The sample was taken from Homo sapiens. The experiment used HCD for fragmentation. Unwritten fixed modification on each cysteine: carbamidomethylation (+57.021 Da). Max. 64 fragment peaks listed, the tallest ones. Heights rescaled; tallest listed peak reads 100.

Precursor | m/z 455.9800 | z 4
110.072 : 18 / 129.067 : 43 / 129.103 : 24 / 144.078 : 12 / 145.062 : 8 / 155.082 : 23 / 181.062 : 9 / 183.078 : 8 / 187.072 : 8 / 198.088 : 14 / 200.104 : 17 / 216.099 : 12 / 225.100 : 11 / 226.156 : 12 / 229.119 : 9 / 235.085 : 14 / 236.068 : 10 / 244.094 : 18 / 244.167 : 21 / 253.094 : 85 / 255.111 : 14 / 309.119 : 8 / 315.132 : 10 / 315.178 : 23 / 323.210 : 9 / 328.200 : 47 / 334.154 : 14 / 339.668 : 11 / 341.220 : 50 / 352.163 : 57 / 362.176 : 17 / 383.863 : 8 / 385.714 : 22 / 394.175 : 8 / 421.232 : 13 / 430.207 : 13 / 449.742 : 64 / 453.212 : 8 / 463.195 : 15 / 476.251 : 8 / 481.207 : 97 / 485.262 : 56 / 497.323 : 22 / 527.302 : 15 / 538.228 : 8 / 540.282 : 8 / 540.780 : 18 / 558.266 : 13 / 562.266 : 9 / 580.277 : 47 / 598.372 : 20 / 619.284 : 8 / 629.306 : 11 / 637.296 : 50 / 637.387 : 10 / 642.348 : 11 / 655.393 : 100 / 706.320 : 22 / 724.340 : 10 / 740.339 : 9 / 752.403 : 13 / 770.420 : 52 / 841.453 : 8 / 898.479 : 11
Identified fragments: y2 +PK (244.167), y3 +P (341.220), y4 +R (497.323), y5 +T (598.372), y6 +G (655.393), y6^2 (328.200), y7 +D (770.420), y7^2 (385.714), y8 +A (841.453), y8^2 (421.232), y9 +G (898.479), y9^2 (449.742), y10^2 +A (485.262), b2 +DH (253.094), b3 +V (352.163), b4 +E (481.207), b5 +V (580.277), b6 +G (637.296), y1-H2O (129.103), y2-H2O (226.156), y3-H2O (323.210), y6-H2O (637.387), y7-H2O (752.403), y11-H2O^2 (540.282), y11-NH3^2 (540.780), b2-H2O (235.085), b3-H2O (334.154), b4-H2O (463.195), b5-H2O (562.266), b6-H2O (619.284), b7-H2O (706.320), b9-H2O^2 (453.212), a2 (225.100), int AG (129.067), int GS (145.062), int AD (187.072), int SQ-H2O (198.088), int QA (200.104), int SQ (216.099), int VE (229.119), int GAD (244.094), int AGAD (315.132), int GTR (315.178), int DGTR (430.207), imm H (110.072)
Best candidate: DHVEVGSQAGADGTRPPK
Assignment confidence: 0.99
Modified residues: none
Molecular formula: C75H121N25O28
Mass error: +5.3 ppm
Protein: Oxidoreductase-like domain-containing protein 1 (OXLD1, Q5BKU9)
Protein positions: 60-77
Organism: Homo sapiens